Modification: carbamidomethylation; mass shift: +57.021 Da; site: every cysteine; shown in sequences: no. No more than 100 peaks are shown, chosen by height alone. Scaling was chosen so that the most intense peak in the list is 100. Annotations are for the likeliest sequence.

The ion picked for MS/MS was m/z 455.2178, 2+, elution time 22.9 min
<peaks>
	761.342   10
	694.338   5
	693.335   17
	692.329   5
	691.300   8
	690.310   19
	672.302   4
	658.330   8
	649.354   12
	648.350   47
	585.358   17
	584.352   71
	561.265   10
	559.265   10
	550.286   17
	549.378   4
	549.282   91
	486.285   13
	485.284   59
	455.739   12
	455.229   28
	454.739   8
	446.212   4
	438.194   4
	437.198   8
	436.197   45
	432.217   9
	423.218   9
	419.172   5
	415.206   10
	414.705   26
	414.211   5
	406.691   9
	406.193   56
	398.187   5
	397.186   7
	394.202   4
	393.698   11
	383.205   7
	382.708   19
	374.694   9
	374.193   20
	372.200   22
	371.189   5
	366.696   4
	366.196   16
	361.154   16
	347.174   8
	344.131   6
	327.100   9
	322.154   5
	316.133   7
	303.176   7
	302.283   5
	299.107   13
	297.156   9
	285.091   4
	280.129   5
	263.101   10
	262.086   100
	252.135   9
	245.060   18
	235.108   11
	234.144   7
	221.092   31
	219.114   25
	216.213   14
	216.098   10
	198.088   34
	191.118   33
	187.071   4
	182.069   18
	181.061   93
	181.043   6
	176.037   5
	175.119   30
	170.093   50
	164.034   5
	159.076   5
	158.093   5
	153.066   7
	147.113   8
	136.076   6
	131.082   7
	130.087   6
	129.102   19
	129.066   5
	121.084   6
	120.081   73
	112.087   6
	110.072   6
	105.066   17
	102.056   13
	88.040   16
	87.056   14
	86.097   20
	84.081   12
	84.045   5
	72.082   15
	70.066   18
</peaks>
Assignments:
- 262.086: b2
- 549.282: y4
- 584.352: y5-CH4SO
- 485.284: y4-CH4SO
- 648.350: y5
- 436.197: y3
- 198.088: b2-CH4SO
- 175.119: y1
- 372.200: y3-CH4SO
- 86.097: L/I immonium
- 245.060: b2-NH3
- 585.358: y5-CH4SO isotope
- 550.286: y4 isotope
- 361.154: b3
- 72.082: V immonium
- 87.056: a1
- 486.285: y4-CH4SO isotope
- 649.354: y5 isotope
- 297.156: b3-CH4SO
- 423.218: parent-CH4SO++
- 437.198: y3 isotope
- 112.087: R-NH3 immonium
- 344.131: b3-NH3
- 322.154: y2
- 158.093: y1-NH3
- 419.172: y3-NH3
- 446.212: parent-H2O++
Leading candidate: NM(+15.99)VLNM(+15.99)R
Chance of being right: 99%
Modifications: oxidation on M2 and oxidation on M6
Monoisotopic mass: 908.4208 Da
Mass error: +0.3 ppm
Intensity explained: 41%
Bonds covered: 5 of 6
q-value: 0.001
Protein match: EF-hand domain-containing protein (Esi_0178_0041, D7FNB9)
Position in protein: 47-53
Precursor neutral mass: 908.421 Da
Order not shown by the fragments: N1-M2

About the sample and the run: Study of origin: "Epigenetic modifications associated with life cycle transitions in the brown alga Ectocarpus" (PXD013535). The sample analysed here came from Ectocarpus siliculosus. The sample: strain: Ec32; material: histones from isolated nuclei; extract: acid-extracted histones, SDS-PAGE gel band, protease digest. Digested with trypsin. Fragmentation by HCD; spectra measured on Q Exactive HF-X.